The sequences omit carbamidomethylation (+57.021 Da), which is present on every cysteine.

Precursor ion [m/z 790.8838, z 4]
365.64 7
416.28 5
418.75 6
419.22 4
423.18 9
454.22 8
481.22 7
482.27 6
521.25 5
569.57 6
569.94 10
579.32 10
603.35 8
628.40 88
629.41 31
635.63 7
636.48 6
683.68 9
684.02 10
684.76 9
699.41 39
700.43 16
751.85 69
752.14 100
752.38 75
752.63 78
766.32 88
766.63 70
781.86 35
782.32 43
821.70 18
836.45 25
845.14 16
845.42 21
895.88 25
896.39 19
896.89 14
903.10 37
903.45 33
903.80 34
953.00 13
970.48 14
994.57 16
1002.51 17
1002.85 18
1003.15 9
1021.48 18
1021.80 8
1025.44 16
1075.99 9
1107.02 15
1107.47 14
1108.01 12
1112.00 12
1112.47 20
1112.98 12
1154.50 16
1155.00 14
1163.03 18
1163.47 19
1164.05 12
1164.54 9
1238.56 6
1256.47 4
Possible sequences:
1) VGPAEWTHAYGSPTHNAGFSVSAHAPAWVR	90%
Elemental formula: C144H202N42O40 | Theoretical neutral mass: 3159.5063 Da | Precursor mass error: -0.1 ppm | Intensity explained: 36% | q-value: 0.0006 | Protein: TetH (tetH, A4ZV25) | Position in protein: 72-101 | Protein's organism: Acidithiobacillus caldus | Order not fixed by the main ion series: P3-E5, W6-A9, G11-S12, T14-V21, P26-R30
Peak assignments:
  418.75 y7^2
  454.22 b5
  603.35 y17^3
  628.40 y5
  629.41 y5 M+1
  699.41 y6
  700.43 y6 M+1
  752.14 b22^3
  821.70 b24^3
  836.45 y7
  903.10 y25^3
  953.00 y18^2
  994.57 y9
  1002.51 y28^3
  1021.48 y29^3
  1025.44 y20^2 or b20-H2O^2
  1107.02 y21^2
  1112.47 b10
  1163.03 b23^2
  1238.56 b12-H2O
  1256.47 b12

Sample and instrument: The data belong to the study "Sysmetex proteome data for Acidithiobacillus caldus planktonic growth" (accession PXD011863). The sample is from Acidithiobacillus caldus. Sample conditions: material: planktonic cells. Digestion enzyme: trypsin. Instrument | LTQ Orbitrap Elite. Expect fragment mass errors of up to 0.5 m/z.